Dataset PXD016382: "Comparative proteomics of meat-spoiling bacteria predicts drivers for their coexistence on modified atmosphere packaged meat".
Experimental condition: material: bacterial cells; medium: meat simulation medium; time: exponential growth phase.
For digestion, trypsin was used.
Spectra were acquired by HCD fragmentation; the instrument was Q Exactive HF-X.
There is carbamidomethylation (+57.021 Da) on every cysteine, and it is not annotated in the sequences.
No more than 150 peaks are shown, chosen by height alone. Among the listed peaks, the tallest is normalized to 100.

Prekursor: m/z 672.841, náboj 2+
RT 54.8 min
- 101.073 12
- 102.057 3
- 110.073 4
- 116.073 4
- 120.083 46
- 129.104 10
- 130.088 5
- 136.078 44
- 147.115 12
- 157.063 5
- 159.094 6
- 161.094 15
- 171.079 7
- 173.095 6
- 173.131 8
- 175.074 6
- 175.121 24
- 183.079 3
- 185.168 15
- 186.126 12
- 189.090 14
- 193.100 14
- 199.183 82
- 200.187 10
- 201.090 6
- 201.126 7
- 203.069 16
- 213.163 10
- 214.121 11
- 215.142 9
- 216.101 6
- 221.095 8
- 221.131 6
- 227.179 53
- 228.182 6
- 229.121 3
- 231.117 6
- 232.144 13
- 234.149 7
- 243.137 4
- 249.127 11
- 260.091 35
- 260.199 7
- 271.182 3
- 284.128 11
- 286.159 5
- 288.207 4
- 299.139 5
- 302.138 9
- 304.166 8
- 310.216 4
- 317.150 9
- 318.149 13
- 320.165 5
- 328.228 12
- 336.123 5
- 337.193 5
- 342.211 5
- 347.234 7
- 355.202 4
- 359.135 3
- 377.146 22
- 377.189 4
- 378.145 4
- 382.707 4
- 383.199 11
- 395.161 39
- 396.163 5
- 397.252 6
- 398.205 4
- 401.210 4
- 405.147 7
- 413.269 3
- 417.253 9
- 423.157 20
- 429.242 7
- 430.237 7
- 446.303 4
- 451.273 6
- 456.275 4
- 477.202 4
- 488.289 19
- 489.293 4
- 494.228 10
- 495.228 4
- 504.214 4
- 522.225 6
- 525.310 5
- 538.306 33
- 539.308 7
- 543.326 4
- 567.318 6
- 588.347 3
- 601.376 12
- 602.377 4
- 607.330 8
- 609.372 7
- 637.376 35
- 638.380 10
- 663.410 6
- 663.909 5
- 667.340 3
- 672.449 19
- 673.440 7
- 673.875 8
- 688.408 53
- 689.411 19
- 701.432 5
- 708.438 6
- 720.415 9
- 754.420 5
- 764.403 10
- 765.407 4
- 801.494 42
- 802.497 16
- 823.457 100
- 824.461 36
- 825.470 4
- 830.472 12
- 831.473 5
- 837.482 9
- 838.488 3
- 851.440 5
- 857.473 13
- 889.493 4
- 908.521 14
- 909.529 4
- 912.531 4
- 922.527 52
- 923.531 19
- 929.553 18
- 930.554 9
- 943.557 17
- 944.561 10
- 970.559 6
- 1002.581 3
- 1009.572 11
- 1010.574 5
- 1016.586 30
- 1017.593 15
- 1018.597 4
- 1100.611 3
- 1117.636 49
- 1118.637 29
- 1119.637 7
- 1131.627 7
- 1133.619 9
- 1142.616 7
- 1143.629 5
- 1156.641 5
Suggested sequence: SDGYVWVSYIR
Conf.: 99%
Could also be: none
Modifications: none
Theoretical neutral mass: 1343.6510 Da
Explained intensity: 31%
Cleavages seen: 9 of 10
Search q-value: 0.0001
Fragment matches: 136.078 imm. Y; 159.094 imm. W; 175.074 a2+; 175.121 y1+; 203.069 b2+; 260.091 b3+; 271.182 y2-NH3+; 288.207 y2+; 320.165 internal GYV; 336.123 internal DGY; 395.161 a4+; 396.163 a4+ M+1; 405.147 b4-H2O+; 423.157 b4+; 451.273 y3+; 494.228 a5+; 495.228 a5+ M+1; 504.214 b5-H2O+; 522.225 b5+; 538.306 y4+; 539.308 y4+ M+1; 637.376 y5+; 638.380 y5+ M+1; 823.457 y6+; 824.461 y6+ M+1; 825.470 y6+ M+2; 922.527 y7+; 923.531 y7+ M+1; 1142.616 y9+; 1143.629 y9+ M+1